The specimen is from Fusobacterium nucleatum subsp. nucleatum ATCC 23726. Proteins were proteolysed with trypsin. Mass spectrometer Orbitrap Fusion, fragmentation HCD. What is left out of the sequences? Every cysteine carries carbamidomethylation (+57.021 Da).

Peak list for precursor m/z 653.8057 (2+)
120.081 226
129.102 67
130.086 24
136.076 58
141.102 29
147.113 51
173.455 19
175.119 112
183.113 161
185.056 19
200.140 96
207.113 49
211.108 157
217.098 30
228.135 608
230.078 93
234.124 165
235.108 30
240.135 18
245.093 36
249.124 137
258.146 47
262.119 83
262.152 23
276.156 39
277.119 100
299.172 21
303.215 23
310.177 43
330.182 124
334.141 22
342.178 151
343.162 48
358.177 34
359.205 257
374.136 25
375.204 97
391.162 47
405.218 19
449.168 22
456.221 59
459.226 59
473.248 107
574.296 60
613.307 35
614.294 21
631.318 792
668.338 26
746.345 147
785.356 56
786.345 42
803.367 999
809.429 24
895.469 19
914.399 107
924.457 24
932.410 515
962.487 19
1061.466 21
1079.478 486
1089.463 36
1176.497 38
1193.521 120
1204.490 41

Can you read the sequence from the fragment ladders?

For the precursor at m/z 653.8057 in charge state 2+, the neutral mass is 1305.597 Da.

y-ion series, C-terminus onward, starting at 19.018 (water plus a proton):
y1 175.119: +156.101 = R
y2 262.152: +87.033 = S
y3 359.205: +97.053 = P
y4 473.248: +114.043 = N
y5 574.296: +101.048 = T
y6 631.318: +57.022 = G
y7 746.345: +115.027 = D
y8 803.367: +57.022 = G
y9 932.410: +129.043 = E
y10 1079.478: +147.068 = F
y11 1193.521: +114.043 = N
What remains between the final y ion and the whole peptide (MH+)? 113.08 = L/I

Series: b; read from: N-terminus; start: a proton (1.007):
b2 228.135: +227.128 = a gap, perhaps A + R, or L/I + N, or Q + V
b3 375.204: +147.069 = F

INFEGDGTNPSR is the matched peptide, and its calculated mass is 1305.595 Da. Telling L from I takes more than these masses.

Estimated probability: 0.99
Ions assigned: 175.119 (y1) | 262.152 (y2) | 359.205 (y3) | 473.248 (y4) | 574.296 (y5) | 631.318 (y6) | 746.345 (y7) | 803.367 (y8) | 932.410 (y9) | 1079.478 (y10) | 1193.521 (y11) | 228.135 (b2) | 375.204 (b3) | 342.178 (y3-NH3) | 456.221 (y4-NH3) | 613.307 (y6-H2O) | 614.294 (y6-NH3) | 785.356 (y8-H2O) | 786.345 (y8-NH3) | 914.399 (y9-H2O) | 1061.466 (y10-H2O) | 1176.497 (y11-NH3) | 211.108 (b2-NH3) | 358.177 (b3-NH3) | 200.140 (a2) | 230.078 (internal GDG) | 234.124 (internal NF-CO) | 249.124 (internal FE-CO) | 262.119 (internal NF) | 277.119 (internal FE) | 334.141 (internal FEG) | 391.162 (internal NFE) | 449.168 (internal FEGD) | 120.081 (imm. F)